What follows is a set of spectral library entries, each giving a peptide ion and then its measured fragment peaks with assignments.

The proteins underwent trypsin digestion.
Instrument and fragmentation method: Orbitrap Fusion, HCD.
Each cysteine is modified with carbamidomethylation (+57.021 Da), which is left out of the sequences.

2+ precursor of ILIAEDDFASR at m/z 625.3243
1023.4724 = 100 <y9>, 199.1806 = 95 <a2>, 136.0758 = 81, 120.0809 = 81 <immonium F>, 910.3889 = 79 <y8>
227.1755 = 78 <b2>, 1003.5602 = 53, 839.3522 = 40 <y7>, 242.1500 = 37, 129.1024 = 36
517.2643 = 34, 215.1391 = 33, 187.1441 = 32, 175.1190 = 31 <y1>, 173.4627 = 30
201.1234 = 30, 185.1649 = 29, 147.1128 = 27, 126.0916 = 22, 667.3170 = 22
200.1030 = 20, 169.0972 = 19, 157.1337 = 19, 159.0918 = 19, 185.1284 = 19
173.1286 = 18, 710.3108 = 18 <y6>, 411.1514 = 18, 143.1180 = 17, 516.7640 = 17
171.1129 = 17, 131.1180 = 17, 263.1391 = 16, 225.1235 = 15, 213.1599 = 15
130.0864 = 14, 229.1184 = 14, 233.1649 = 14, 480.2558 = 13 <y4>, 197.1287 = 13
721.3676 = 13, 340.2598 = 13 <b3>, 141.1023 = 13, 819.4392 = 12, 243.1338 = 12
595.2837 = 12 <y5>, 1136.5525 = 12 <y10>, 240.1345 = 12, 1002.5519 = 12, 907.4155 = 12
557.3090 = 11, 187.1077 = 11, 228.1345 = 11, 183.1129 = 11, 1034.5369 = 10
261.1580 = 10, 974.5639 = 10, 249.1600 = 10, 217.1365 = 10, 753.4251 = 10
200.1394 = 10, 173.0921 = 9, 235.1077 = 9, 934.4539 = 9
Probability: 0.99

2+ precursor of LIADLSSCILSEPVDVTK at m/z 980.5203
173.4629 = 100, 186.0875 = 29, 658.3787 = 28 <y6>, 227.1758 = 23 <b2>, 199.1805 = 22 <a2>
257.1248 = 22, 1234.1356 = 17, 1434.7069 = 15 <y13>, 175.1189 = 14, 413.2404 = 14 <b4>
159.0917 = 14, 1066.6257 = 13, 1287.7090 = 13, 874.4529 = 13 <y8>, 987.5357 = 13 <y9>
1399.7947 = 13, 1286.7106 = 12, 201.1234 = 12, 248.1608 = 11 <y2>, 300.1549 = 11 <int(IAD)>
325.1869 = 10, 226.1192 = 10, 183.1496 = 9, 1347.6874 = 9 <y12>, 197.1282 = 9
460.1885 = 9, 590.3290 = 9, 158.0924 = 9, 367.2348 = 9, 200.1394 = 8
185.1650 = 8, 329.1826 = 8, 211.1442 = 8, 941.4270 = 8, 227.1028 = 8
298.1756 = 8, 240.0983 = 7, 312.1549 = 7 <int(PVD)>, 277.1549 = 7, 389.1498 = 7
229.1180 = 7, 369.1770 = 7, 333.2143 = 7, 462.2548 = 7 <y4>, 279.1339 = 7
274.1226 = 7, 1191.1239 = 7, 185.1288 = 6, 243.1104 = 6, 512.2712 = 6 <int(PVDVT)>
1156.5623 = 6, 294.1813 = 6, 1100.6212 = 6 <y10>, 297.1554 = 6, 215.1392 = 6
1437.6913 = 6, 228.1343 = 6, 1291.6926 = 6, 310.2133 = 6, 1260.6370 = 6
1290.6813 = 6, 290.0807 = 6, 967.4821 = 6, 351.2044 = 5
Probability: 0.99

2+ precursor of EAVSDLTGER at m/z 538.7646
777.3751 = 100 <y7>, 136.0759 = 55, 201.1236 = 49, 575.3157 = 40 <y5>, 173.1286 = 39
173.0923 = 36 <a2>, 199.1807 = 36, 201.0872 = 35 <b2>, 690.3431 = 34 <y6>, 129.1025 = 33
462.2317 = 33 <y4>, 415.2343 = 31, 175.1191 = 29 <y1>, 876.4425 = 27 <y8>, 215.1393 = 27
655.8580 = 27, 147.1129 = 25, 185.1650 = 25, 542.7739 = 21, 187.1443 = 21
155.0817 = 21, 361.1839 = 20 <y3>, 183.1129 = 20, 229.1186 = 20, 964.4442 = 20
120.0810 = 19, 254.1503 = 19, 183.0765 = 18 <b2-H2O>, 187.1078 = 17, 249.1602 = 16
143.1180 = 16, 599.3160 = 15, 743.4064 = 15, 207.1130 = 14, 157.1337 = 14
282.1453 = 14 <b3-H2O>, 185.1286 = 14, 227.1757 = 14, 848.3754 = 14, 829.4606 = 14
906.4645 = 14, 235.1445 = 13, 171.1131 = 13, 863.3941 = 13, 731.3803 = 13
793.3615 = 12, 159.0766 = 12, 217.0822 = 12, 401.2149 = 11, 213.1600 = 11
130.0864 = 11, 110.0715 = 11, 159.1130 = 11, 141.1024 = 11, 818.4105 = 11
197.1287 = 11, 145.0972 = 10, 892.4308 = 10, 860.3970 = 10, 803.4274 = 10
533.2934 = 10, 169.0974 = 10, 849.4095 = 10, 848.4485 = 9
Probability: 0.99